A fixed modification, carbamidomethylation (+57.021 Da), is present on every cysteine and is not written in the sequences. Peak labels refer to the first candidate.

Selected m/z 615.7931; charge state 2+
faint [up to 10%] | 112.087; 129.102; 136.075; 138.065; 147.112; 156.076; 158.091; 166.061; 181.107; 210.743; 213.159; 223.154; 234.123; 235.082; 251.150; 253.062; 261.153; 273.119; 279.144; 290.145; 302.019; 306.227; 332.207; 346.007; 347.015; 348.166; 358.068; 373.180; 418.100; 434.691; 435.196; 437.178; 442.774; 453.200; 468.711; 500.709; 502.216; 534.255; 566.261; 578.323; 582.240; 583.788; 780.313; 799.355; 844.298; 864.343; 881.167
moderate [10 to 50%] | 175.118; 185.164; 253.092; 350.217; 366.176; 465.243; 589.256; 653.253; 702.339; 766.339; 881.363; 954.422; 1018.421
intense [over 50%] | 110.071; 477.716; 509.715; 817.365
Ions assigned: y1 +R at 175.12 | y2 +D at 290.15 | y3 +M(ox) at 437.18 | y5 +SE at 653.25 | y6 +I at 766.34 | y7 +D at 881.36 | y8 +H at 1018.42 | y8^2 at 509.72 | y9^2 +I at 566.26 | b2 +VI at 213.16 | b3 +H at 350.22 | b4 +D at 465.24 | b5 +I at 578.32 | y1-NH3 at 158.09 | y2-NH3 at 273.12 | y3-CH4SO at 373.18 | y5-CH4SO at 589.26 | y6-CH4SO at 702.34 | y7-CH4SO at 817.37 | y7-NH3 at 864.34 | y8-CH4SO at 954.42 | y8-CH4SO^2 at 477.72 | y8-H2O^2 at 500.71 | y9-CH4SO^2 at 534.26 | b3-H2O at 332.21 | a2 at 185.16 | p-CH4SO^2 at 583.79 | int. IH-CO at 223.15 | int. IH at 251.15 | int. HD at 253.09 | int. IHD at 366.18 | immonium H at 110.07 | immonium R-NH3 at 112.09
Call: VIHDISEM(ox)DR
How sure: 0.99
Theoretical neutral mass: 1229.5710 Da
Error: +0.5 ppm
Explained intensity: 87%
Cleavages seen: 8 of 9
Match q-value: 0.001

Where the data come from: Digested with trypsin. The instrument was Q Exactive HF-X.